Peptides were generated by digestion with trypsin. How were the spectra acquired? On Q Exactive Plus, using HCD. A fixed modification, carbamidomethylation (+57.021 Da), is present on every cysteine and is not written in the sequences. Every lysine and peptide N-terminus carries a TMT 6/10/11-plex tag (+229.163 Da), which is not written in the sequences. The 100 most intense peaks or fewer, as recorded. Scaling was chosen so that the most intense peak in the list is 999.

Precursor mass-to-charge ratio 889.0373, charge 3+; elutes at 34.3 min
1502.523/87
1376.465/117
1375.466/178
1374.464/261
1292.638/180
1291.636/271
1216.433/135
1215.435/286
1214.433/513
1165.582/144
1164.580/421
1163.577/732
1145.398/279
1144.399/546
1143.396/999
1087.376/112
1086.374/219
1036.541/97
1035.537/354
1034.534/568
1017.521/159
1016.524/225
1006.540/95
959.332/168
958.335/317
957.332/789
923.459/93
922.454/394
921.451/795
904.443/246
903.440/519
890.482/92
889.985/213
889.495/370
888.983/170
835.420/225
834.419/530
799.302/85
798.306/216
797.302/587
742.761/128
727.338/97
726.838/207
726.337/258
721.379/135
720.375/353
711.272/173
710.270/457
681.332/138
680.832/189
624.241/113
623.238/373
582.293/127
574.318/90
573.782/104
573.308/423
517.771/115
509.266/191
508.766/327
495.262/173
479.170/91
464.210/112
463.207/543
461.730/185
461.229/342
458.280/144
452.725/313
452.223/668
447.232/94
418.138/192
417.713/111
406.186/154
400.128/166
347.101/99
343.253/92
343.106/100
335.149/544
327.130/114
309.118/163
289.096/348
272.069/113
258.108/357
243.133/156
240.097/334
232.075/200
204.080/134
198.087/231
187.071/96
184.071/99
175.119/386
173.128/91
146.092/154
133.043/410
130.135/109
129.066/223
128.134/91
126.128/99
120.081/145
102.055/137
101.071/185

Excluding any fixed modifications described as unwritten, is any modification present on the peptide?
None to report.

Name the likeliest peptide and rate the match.
IDDFNSLEQCAGECSSCGACR
Confidence in the match: 99%

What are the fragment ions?
y10 (1143.40) | b6 (921.45) | y8 (957.33) | b8 (1163.58) | y7 (797.30) | b7 (1034.53) | y10 iso1 (1144.40) | y2 (335.15) | y4 (463.21) | b5 (834.42) | b6-H2O (903.44) | y11 (1214.43) | y6 (710.27) | b3 (573.31) | b8 iso1 (1164.58) | C(cam) immonium (133.04) | b6 iso1 (922.45) | y1 (175.12) | y5 (623.24) | int(EQ) (258.11) | b7 iso1 (1035.54) | b4 (720.38) | int(QC) (289.10) | int(EQ-H2O) (240.10) | y8 iso1 (958.34) | y11 iso1 (1215.44) | y10 iso2 (1145.40) | b9 (1291.64) | y12 (1374.46) | b6-H2O iso1 (904.44) | b5 iso1 (835.42) | b7-H2O (1016.52) | int(AG) (129.07) | y9 (1086.37) | y7 iso1 (798.31) | int(CA) (232.08) | int(EQC) (418.14) | Q immonium (101.07) | b9 iso1 (1292.64) | y12 iso1 (1375.47) | y6 iso1 (711.27) | y8 iso2 (959.33) | int(EQC-H2O) (400.13) | b7-H2O iso1 (1017.52) | int(LE) (243.13) | y3 (406.19) | F immonium (120.08) | b2 (458.28) | b8 iso2 (1165.58) | E immonium (102.06) | b4 iso1 (721.38) | y11 iso2 (1216.43) | int(CA-CO) (204.08) | y13-H2O^2 (742.76) | y12 iso2 (1376.47) | y5 iso1 (624.24) | y4 iso1 (464.21) | y9 iso1 (1087.38) | tag reporter (130.14) | int(GEC) (347.10) | tag reporter (126.13) | b7 iso2 (1036.54) | int(GE) (187.07) | a7 (1006.54) | b6 iso2 (923.46) | b1 (343.25) | y8^2 (479.17) | tag reporter (128.13) | y13 (1502.52) | y7 iso2 (799.30)